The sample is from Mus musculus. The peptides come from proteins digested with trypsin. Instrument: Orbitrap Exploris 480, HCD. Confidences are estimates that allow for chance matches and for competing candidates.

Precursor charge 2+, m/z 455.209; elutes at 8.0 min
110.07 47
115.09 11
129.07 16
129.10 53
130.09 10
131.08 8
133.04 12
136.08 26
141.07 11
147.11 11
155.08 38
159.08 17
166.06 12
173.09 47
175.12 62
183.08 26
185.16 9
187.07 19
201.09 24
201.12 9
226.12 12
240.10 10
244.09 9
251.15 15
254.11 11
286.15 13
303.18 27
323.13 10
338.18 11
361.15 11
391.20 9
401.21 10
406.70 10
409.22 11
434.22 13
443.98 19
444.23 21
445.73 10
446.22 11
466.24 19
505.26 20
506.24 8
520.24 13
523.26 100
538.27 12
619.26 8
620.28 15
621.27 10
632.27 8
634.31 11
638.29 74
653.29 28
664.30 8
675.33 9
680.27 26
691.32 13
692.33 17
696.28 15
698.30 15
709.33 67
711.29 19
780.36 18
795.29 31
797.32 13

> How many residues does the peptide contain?
Length: 8 residues.

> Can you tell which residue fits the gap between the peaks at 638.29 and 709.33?
The observed gap, 71.04, agrees with the residue mass of alanine (A), 71.04.

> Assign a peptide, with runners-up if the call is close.
EAADGYQR
Assignment confidence: high, 99%
Also possible: n/a

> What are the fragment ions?
136.08 is imm. Y, 159.08 is int(AD-CO), 173.09 is a2, 175.12 is y1, 183.08 is b2-H2O, 187.07 is int(AD), 201.09 is b2, 244.09 is int(ADG), 254.11 is b3-H2O, 286.15 is y2-NH3, 303.18 is y2, 466.24 is y3, 506.24 is y4-NH3, 523.26 is y4, 620.28 is y5-H2O, 638.29 is y5, 691.32 is y6-H2O, 709.33 is y6, 780.36 is y7

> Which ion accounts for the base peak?
Identity of m/z 523.26: y4 - the last 4 residues (GYQR), charge 1+.

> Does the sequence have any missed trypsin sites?
Count: 0.

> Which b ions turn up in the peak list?
b2.

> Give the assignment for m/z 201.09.
m/z 201.09 is assigned as b2, that is, the first 2 residues (EA), charge 1+.